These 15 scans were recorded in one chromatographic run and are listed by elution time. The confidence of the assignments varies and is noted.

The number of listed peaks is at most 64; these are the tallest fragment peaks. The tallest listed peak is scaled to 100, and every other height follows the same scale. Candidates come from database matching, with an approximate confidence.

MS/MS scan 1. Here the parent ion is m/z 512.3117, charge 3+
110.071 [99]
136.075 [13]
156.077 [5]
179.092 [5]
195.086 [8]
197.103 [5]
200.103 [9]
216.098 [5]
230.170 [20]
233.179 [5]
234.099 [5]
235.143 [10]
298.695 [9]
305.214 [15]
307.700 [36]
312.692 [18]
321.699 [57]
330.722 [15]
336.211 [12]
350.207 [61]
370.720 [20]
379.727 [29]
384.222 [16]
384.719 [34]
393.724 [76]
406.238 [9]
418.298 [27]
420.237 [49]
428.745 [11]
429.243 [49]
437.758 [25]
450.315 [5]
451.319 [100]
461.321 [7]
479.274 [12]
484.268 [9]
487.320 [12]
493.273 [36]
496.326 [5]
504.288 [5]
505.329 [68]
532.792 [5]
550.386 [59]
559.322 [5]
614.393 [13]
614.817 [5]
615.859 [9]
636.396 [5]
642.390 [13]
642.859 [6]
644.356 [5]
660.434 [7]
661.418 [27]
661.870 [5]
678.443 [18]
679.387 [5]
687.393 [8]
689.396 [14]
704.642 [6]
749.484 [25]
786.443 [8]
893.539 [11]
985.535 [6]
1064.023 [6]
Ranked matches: {"(+304.21)-LSHGSAQVK(+304.21)": "secure"}
Ions assigned: 110.071 = immonium H; 195.086 = int(HG); 200.103 = int(AQ); 216.098 = int(GSA); 305.214 = cleaved tag; 312.692 = b3-18^2; 321.699 = b3^2; 350.207 = b4^2; 384.719 = b5-18^2; 393.724 = b5^2; 418.298 = b1; 420.237 = b6-18^2; 429.243 = b6^2; 451.319 = y1; 484.268 = b7-18^2; 487.320 = b2-18; 493.273 = b7^2; 505.329 = b2; 550.386 = y2; 559.322 = y8^2; 614.393 = a3; 642.390 = b3; 660.434 = y3-18; 661.418 = y3-17; 678.443 = y3; 749.484 = y4; 786.443 = b5; 893.539 = y6; 985.535 = b7

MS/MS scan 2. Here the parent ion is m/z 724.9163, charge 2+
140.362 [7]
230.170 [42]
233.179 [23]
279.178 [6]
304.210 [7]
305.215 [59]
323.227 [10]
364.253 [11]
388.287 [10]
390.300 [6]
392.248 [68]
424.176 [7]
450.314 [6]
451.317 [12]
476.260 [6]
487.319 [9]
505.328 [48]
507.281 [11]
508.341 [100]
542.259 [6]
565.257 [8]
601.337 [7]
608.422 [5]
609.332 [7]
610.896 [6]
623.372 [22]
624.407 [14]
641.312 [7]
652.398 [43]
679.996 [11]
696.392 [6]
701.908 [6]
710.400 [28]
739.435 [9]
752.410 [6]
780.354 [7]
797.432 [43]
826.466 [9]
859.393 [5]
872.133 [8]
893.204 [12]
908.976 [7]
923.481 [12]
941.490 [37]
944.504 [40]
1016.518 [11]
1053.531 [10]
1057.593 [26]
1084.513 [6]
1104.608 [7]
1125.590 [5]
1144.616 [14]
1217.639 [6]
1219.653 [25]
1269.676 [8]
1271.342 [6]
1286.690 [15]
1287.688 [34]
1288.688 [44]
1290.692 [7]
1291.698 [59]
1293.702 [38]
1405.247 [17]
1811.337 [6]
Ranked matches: {"(+304.21)-SIFSSDGK(+304.21)": "secure"}
Ions assigned: 305.215 = cleaved tag; 364.253 = a1; 392.248 = b1; 451.317 = y1; 487.319 = b2-18; 505.328 = b2; 508.341 = y2; 623.372 = y3; 624.407 = a3; 652.398 = b3; 710.400 = y4; 739.435 = b4; 797.432 = y5; 826.466 = b5; 923.481 = b6-18; 941.490 = b6; 944.504 = y6; 1057.593 = y7

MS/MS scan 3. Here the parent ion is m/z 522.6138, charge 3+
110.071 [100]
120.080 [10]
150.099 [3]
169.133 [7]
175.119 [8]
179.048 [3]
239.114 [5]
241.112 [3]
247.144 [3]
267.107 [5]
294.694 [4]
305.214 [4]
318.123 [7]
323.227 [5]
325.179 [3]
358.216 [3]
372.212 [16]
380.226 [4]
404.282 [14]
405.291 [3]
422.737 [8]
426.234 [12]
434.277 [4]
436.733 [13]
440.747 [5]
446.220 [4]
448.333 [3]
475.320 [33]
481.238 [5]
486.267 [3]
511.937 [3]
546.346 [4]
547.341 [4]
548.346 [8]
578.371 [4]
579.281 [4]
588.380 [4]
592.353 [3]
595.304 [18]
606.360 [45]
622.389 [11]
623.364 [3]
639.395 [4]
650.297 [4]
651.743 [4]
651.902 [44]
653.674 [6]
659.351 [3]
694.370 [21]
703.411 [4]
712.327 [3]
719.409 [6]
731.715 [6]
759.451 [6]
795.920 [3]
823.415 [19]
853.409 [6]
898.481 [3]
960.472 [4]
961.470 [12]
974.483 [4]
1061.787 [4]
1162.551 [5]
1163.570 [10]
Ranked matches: {"(+304.21)-VAMHEVFLC(+57.02)R": "secure"}
Ions assigned: 110.071 = immonium H; 120.080 = immonium F; 175.119 = y1; 239.114 = int(HE-28); 247.144 = int(VF); 267.107 = int(HE); 305.214 = cleaved tag; 318.123 = y2-17; 372.212 = b4^2; 404.282 = b1; 436.733 = b5^2; 475.320 = b2; 486.267 = b6^2; 578.371 = a3; 595.304 = y4; 606.360 = b3; 694.370 = y5; 823.415 = y6; 960.472 = y7; 1162.551 = y9

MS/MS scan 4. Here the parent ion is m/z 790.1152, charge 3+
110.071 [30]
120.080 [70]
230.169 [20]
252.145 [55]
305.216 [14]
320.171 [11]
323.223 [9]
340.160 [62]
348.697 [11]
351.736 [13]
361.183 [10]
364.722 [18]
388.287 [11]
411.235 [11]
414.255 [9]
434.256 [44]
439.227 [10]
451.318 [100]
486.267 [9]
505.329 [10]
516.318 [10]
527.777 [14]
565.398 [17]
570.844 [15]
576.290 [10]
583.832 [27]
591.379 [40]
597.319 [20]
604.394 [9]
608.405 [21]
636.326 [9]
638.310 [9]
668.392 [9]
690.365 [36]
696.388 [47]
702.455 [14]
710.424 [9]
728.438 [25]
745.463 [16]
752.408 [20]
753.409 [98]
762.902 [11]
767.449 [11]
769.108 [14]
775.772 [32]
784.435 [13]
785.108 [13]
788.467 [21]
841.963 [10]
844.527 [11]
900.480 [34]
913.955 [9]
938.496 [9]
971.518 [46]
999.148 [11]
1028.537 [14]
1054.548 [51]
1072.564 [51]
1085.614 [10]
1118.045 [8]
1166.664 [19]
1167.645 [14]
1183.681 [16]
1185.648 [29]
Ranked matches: {"(+304.21)-EYVGFATLPNQVHR(+0.98)K(+304.21)": "probable"}
Ions assigned: 110.071 = immonium H; 120.080 = immonium F; 305.216 = cleaved tag; 340.160 = int(PNQ); 364.722 = y3-17^2; 414.255 = y4-17^2; 434.256 = b1; 439.227 = int(PNQV); 451.318 = y1; 576.290 = int(PNQVH); 583.832 = y7-17^2; 591.379 = y2-17; 597.319 = b2; 608.405 = y2; 668.392 = a3; 696.388 = b3; 728.438 = y3-17; 745.463 = y3; 753.409 = b4; 784.435 = prec-17^3; 844.527 = y4; 900.480 = b5; 971.518 = b6; 1054.548 = b7-18; 1072.564 = b7; 1166.664 = y7-17; 1167.645 = b8-18; 1183.681 = y7; 1185.648 = b8

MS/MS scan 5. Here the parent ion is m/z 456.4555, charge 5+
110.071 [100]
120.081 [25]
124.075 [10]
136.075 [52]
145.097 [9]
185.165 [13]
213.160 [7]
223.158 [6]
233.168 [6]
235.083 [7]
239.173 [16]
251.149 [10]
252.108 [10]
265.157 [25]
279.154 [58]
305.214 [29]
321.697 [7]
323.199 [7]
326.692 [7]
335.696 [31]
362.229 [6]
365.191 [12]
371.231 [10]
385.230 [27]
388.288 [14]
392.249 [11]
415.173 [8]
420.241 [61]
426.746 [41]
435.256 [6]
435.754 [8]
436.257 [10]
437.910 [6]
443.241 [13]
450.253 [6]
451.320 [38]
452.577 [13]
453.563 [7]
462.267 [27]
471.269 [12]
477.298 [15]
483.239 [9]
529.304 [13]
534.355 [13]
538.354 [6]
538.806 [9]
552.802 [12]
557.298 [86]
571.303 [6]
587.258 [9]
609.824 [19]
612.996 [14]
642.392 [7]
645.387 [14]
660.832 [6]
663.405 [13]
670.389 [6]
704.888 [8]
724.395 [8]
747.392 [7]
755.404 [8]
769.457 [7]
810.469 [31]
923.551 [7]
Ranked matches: {"(+304.21)-DHLVTAYNHLFET(-18.01)K(+304.21)": "probable"}
Ions assigned: 110.071 = immonium H; 120.081 = immonium F; 136.075 = immonium Y; 185.165 = int(LV-28); 213.160 = int(LV); 251.149 = int(HL); 252.108 = int(NH); 279.154 = b2^2; 305.214 = cleaved tag; 323.199 = y3-18^2; 326.692 = b3-18^2; 335.696 = b3^2; 365.191 = int(NHL); 385.230 = b4^2; 392.249 = a1; 415.173 = int(YNH); 420.241 = b1; 426.746 = b5-18^2; 435.754 = b5^2; 451.320 = y1; 452.577 = b9^3; 462.267 = b6-18^2; 471.269 = b6^2; 529.304 = a2; 534.355 = y2; 552.802 = b7^2; 557.298 = b2; 609.824 = b8^2; 642.392 = a3; 645.387 = y3-18; 663.405 = y3; 670.389 = b3; 704.888 = y9^2; 755.404 = y10^2; 769.457 = b4; 810.469 = y4; 923.551 = y5

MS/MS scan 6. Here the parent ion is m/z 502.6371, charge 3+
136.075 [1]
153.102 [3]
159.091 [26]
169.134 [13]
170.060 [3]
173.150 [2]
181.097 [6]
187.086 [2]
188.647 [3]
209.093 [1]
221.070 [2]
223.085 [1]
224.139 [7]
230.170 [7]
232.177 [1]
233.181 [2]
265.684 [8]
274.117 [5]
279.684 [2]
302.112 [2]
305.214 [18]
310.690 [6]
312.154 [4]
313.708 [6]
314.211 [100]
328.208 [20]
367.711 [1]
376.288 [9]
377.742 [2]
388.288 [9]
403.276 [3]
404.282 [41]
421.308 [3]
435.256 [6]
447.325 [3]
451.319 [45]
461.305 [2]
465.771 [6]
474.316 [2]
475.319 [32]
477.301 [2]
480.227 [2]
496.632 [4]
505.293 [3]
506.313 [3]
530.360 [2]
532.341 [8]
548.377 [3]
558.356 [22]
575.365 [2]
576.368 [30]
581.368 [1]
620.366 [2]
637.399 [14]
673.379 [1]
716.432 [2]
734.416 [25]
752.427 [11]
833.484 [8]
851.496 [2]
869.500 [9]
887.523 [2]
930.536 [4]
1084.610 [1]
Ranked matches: {"(+304.21)-VATPVD(-18.01)WK(+304.21)": "favoured"}
Ions assigned: 159.091 = immonium W; 305.214 = cleaved tag; 310.690 = y2-17^2; 367.711 = y3^2; 376.288 = a1; 404.282 = b1; 447.325 = a2; 451.319 = y1; 465.771 = y5^2; 475.319 = b2; 480.227 = int(PVD(-18.01)W); 496.632 = prec-18^3; 548.377 = a3; 558.356 = b3-18; 576.368 = b3; 620.366 = y2-17; 637.399 = y2; 734.416 = y3; 833.484 = y4; 851.496 = b6-18; 869.500 = b6; 930.536 = y5; 1084.610 = y7-18

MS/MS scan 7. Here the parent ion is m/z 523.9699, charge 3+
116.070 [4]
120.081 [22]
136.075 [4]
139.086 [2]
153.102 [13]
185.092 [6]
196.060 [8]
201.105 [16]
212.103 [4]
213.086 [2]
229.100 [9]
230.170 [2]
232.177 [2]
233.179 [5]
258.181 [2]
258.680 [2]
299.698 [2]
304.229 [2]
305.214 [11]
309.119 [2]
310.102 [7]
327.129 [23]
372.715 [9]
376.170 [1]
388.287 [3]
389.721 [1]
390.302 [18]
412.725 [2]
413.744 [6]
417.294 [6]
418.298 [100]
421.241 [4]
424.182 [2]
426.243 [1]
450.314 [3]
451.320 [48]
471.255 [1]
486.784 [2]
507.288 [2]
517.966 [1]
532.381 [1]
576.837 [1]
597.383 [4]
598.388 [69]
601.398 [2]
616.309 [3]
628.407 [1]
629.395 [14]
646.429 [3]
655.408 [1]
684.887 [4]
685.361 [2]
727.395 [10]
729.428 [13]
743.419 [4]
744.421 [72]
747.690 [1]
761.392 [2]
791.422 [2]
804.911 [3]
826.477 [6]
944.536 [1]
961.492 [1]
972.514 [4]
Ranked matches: {"(+304.21)-LPNDPMFK(+304.21)": "secure"}
Ions assigned: 120.081 = immonium F; 185.092 = int(DP-28); 201.105 = int(PM-28); 212.103 = int(PN); 213.086 = int(DP); 229.100 = int(PM); 299.698 = y2^2; 305.214 = cleaved tag; 327.129 = int(PND); 376.170 = int(PMF); 390.302 = a1; 413.744 = y4^2; 418.298 = b1; 424.182 = int(PNDP); 451.320 = y1; 471.255 = y5^2; 517.966 = prec-18^3; 598.388 = y2; 601.398 = a3; 629.395 = b3; 727.395 = b4-17; 729.428 = y3; 744.421 = b4; 826.477 = y4; 972.514 = b6

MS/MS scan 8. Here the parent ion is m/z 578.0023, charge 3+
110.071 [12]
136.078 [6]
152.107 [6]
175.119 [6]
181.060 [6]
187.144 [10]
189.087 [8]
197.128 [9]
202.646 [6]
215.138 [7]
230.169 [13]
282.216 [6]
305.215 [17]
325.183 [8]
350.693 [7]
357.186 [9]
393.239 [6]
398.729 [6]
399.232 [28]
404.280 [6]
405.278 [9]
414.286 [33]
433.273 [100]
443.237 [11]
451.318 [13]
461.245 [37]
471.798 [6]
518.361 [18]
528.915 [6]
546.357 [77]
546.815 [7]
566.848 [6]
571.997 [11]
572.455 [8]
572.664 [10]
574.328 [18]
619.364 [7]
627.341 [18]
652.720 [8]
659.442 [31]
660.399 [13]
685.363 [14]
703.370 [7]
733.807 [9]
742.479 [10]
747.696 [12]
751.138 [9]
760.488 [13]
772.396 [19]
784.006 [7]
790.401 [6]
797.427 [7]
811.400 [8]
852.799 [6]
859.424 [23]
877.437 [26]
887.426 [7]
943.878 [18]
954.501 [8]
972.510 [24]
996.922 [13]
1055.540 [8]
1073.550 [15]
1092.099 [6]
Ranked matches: {"(+304.21)-QLLTLS(-18.01)SELSQAR": "uncertain", "(+304.21)-QLLTLSS(-18.01)ELSQAR": "outside chance", "(+304.21)-QLLTLSSE(-18.01)LSQAR": "outside chance"}
Too few site-determining ions to place the modification firmly.
Ions assigned (top candidate): 175.119 = y1; 187.144 = int(LT-28); 197.128 = int(LT-18); 215.138 = int(LT); 305.215 = cleaved tag; 357.186 = y3-17; 405.278 = a1; 433.273 = b1; 443.237 = y4-18; 461.245 = y4; 518.361 = a2; 546.357 = b2; 571.997 = prec-18^3; 574.328 = y5; 659.442 = b3; 685.363 = y6-18; 703.370 = y6; 742.479 = b4-18; 760.488 = b4; 772.396 = y7-18; 790.401 = y7; 859.424 = y8; 954.501 = y9-18; 972.510 = y9; 1055.540 = y10-18; 1073.550 = y10

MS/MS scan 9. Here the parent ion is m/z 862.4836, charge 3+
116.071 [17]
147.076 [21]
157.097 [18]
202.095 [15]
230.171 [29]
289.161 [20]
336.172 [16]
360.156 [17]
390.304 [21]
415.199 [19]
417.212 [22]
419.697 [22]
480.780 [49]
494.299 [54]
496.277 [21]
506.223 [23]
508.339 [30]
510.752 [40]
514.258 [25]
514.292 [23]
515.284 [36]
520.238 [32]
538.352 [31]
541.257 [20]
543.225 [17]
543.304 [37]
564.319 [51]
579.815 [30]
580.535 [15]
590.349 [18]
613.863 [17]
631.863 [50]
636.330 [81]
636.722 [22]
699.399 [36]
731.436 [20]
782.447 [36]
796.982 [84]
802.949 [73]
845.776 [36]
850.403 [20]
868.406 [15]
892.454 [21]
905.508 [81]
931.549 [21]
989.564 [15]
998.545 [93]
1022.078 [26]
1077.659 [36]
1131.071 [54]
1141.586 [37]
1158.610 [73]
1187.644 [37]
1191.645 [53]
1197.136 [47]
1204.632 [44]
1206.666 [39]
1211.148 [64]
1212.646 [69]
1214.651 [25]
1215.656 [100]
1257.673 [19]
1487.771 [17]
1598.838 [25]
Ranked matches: {"(+304.21)-GLDLGGR(+14.02)GGVQVPAVDISSSLGGR": "outside chance"}
Ions assigned: 289.161 = y3; 494.299 = b7^2; 496.277 = int(PAVDI); 514.292 = b8-17^2; 579.815 = y12^2; 590.349 = b3; 905.508 = b16^2; 998.545 = y21^2; 1141.586 = y12-17; 1158.610 = y12; 1197.136 = b23-18^2; 1257.673 = y13; 1598.838 = y17

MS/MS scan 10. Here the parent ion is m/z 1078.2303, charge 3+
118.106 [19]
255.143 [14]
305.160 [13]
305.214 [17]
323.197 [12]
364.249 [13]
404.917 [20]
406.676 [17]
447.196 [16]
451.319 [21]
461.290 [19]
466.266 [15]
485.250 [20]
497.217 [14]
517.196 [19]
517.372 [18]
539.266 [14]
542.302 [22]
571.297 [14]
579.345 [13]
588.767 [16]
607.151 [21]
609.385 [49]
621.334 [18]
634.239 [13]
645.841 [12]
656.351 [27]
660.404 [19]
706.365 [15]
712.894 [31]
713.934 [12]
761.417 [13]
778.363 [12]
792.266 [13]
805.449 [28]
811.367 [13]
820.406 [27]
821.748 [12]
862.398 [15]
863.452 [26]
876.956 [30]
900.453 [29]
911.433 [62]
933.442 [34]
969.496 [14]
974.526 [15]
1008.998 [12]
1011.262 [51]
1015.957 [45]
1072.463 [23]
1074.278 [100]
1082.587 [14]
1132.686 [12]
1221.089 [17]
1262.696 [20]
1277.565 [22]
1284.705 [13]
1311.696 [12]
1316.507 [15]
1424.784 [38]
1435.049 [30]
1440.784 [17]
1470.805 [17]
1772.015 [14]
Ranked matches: {"(+304.21)-LFREEFNALPAC(+57.02)PIQATC(+57.02)EAASK(+304.21) with an M+1 precursor": "favoured"}
Ions assigned: 305.214 = cleaved tag; 451.319 = y1; 485.250 = y6^2; 539.266 = int(PAC(+57.02)PI); 571.297 = y8^2; 609.385 = y3; 656.351 = b8^2; 712.894 = b9^2; 761.417 = b10^2; 820.406 = y12^2; 876.956 = b12^2; 969.496 = y6; 1311.696 = b8; 1424.784 = b9

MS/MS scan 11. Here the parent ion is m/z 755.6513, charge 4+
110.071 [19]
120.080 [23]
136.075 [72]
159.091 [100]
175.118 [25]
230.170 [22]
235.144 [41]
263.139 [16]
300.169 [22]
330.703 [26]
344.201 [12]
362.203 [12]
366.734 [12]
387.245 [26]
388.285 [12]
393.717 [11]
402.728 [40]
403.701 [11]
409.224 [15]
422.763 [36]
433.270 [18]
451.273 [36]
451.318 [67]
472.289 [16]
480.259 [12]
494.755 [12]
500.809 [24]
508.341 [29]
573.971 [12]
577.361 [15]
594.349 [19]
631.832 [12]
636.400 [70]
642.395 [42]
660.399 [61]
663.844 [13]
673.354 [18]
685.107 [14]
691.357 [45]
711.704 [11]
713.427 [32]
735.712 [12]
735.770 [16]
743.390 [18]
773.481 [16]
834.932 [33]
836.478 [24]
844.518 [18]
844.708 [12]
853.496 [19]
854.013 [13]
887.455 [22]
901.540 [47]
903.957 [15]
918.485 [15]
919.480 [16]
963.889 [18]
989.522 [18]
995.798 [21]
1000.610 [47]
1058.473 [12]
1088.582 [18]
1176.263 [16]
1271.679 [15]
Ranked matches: {"(+304.21)-QEELGGAVYVYLNQGGHWAGISPLR with an M+1 precursor": "probable"}
Ions assigned: 110.071 = immonium H; 136.075 = immonium Y; 159.091 = immonium W; 175.118 = y1; 433.270 = b1; 472.289 = y4; 642.395 = y6; 673.354 = b3-18; 691.357 = b3; 713.427 = y7; 834.932 = y15^2; 918.485 = b6; 989.522 = b7; 1088.582 = b8

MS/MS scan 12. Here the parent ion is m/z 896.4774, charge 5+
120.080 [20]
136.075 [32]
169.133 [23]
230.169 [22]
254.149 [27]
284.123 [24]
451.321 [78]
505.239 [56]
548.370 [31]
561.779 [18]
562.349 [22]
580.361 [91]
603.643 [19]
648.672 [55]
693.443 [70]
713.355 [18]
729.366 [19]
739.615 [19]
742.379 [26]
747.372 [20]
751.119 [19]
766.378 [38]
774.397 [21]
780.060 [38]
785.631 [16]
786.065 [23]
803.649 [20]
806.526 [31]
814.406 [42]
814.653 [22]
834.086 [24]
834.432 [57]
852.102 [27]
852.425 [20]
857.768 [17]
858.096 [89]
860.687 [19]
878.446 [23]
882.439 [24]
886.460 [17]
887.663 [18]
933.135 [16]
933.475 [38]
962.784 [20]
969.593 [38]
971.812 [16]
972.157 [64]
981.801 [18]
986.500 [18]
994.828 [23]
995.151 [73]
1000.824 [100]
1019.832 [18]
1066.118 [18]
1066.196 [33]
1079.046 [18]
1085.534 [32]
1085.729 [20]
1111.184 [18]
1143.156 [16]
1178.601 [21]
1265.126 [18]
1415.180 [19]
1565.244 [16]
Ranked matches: {"(+304.21)-ESGYMHIQC(+57.02)TK(+304.21)PDTVGSALNDSPVGLAAYILEK(+304.21) with an M+1 precursor": "probable"}
Ions assigned: 136.075 = immonium Y; 254.149 = int(PVG); 451.321 = y1; 505.239 = b6^2; 561.779 = b7^2; 562.349 = y2-18; 580.361 = y2; 648.672 = b11^3; 693.443 = y3; 786.065 = b15^3; 806.526 = y4; 834.086 = b17^3; 857.768 = b18^3; 858.096 = b18^3+i; 933.475 = b20^3; 969.593 = y5; 971.812 = b21^3; 1000.824 = b22^3; 1066.196 = b24^3; 1178.601 = b15^2

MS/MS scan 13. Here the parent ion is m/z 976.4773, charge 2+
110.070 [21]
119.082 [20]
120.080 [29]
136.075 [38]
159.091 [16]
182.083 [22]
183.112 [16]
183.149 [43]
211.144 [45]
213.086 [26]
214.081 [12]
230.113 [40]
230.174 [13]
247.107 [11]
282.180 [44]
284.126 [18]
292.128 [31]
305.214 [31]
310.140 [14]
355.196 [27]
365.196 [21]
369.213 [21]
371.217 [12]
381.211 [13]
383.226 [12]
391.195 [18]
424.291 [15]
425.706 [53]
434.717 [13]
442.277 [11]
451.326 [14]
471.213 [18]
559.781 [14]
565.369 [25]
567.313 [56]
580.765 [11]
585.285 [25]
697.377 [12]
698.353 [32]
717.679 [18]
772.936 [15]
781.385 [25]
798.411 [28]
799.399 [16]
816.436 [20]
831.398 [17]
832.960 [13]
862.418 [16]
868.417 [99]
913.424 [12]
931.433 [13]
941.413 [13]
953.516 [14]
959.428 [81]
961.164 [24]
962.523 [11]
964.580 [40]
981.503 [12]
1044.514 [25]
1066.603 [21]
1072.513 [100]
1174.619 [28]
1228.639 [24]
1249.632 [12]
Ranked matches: {"(+304.21)-FDMTC(+57.02)LPLASTTQY": "secure"}
Ions assigned: 120.080 = immonium F; 136.075 = immonium Y; 182.083 = y1; 282.180 = int(PLA); 292.128 = y2-18; 305.214 = cleaved tag; 310.140 = y2; 369.213 = int(PLAS); 424.291 = a1; 567.313 = b2; 698.353 = b3; 781.385 = b4-18; 799.399 = b4; 931.433 = a5; 941.413 = b5-18; 959.428 = b5; 1044.514 = a6; 1072.513 = b6

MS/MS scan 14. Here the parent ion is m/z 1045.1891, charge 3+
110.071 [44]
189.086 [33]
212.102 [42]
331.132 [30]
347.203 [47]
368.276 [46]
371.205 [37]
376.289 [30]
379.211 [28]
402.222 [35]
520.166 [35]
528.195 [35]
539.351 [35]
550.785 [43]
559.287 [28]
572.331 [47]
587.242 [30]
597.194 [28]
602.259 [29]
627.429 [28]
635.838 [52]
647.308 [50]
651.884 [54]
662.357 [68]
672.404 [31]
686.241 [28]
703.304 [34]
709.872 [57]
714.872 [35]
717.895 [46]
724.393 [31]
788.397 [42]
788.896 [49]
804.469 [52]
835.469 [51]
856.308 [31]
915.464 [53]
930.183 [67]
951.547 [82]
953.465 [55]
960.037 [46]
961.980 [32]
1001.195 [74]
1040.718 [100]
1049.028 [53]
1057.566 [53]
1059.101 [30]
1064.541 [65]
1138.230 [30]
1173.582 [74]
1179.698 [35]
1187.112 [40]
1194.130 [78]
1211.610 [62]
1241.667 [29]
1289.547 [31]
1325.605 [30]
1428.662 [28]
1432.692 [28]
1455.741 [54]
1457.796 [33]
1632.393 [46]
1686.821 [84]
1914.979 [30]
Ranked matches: {"(+304.21)-NGWAAIGTHSFEFAQFDNFLVEATR with an M+1 precursor": "uncertain"}
Ions assigned: 110.071 = immonium H; 347.203 = y3; 662.357 = b3; 714.872 = b11-18^2; 788.397 = b12^2; 788.896 = b12^2+i; 835.469 = y7; 1057.566 = b8-18; 1064.541 = y9; 1211.610 = y10; 1686.821 = y14

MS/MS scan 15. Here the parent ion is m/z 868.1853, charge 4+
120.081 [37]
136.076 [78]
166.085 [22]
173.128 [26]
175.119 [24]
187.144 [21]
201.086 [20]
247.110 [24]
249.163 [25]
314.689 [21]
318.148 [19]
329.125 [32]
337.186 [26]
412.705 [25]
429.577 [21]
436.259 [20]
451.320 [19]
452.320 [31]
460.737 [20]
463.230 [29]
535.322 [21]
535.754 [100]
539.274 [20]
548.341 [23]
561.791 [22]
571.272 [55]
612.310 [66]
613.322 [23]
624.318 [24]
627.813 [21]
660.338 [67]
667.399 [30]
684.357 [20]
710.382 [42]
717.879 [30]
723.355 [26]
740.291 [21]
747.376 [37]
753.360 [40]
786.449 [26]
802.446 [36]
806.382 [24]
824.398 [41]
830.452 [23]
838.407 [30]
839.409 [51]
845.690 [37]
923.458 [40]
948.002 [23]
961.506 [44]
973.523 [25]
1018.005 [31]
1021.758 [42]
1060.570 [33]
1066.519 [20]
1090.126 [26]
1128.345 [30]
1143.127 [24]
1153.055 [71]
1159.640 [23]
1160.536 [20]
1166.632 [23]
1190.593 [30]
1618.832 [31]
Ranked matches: {"(+304.21)-MGMEAVM(+15.99)ALLEATPDTPAC(+57.02)VVTLSGNQSVR with an M+1 precursor": "probable"}
Ions assigned: 175.119 = y1; 318.148 = int(AVM(+15.99)); 329.125 = int(PAC(+57.02)); 436.259 = b1; 624.318 = b3; 660.338 = y6; 747.376 = y7; 753.360 = b4; 806.382 = b5-18; 824.398 = b5; 923.458 = b6; 961.506 = y9; 1060.570 = y10; 1159.640 = y11

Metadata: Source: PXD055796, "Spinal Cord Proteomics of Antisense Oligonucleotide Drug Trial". Sample from Homo sapiens. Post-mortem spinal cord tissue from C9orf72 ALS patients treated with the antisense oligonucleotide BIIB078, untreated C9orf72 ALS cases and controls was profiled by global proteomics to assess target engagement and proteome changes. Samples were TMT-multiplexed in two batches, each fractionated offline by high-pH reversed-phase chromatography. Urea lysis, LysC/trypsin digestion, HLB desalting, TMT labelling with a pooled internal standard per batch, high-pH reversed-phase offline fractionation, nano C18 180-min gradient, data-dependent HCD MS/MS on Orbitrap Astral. Sample details: run type: fraction series; material: spinal cord tissue; extract: high-pH reversed-phase peptide fraction; fraction: 06. The protease used was trypsin. The measurements used Orbitrap Astral as the mass spectrometer and HCD for fragmentation.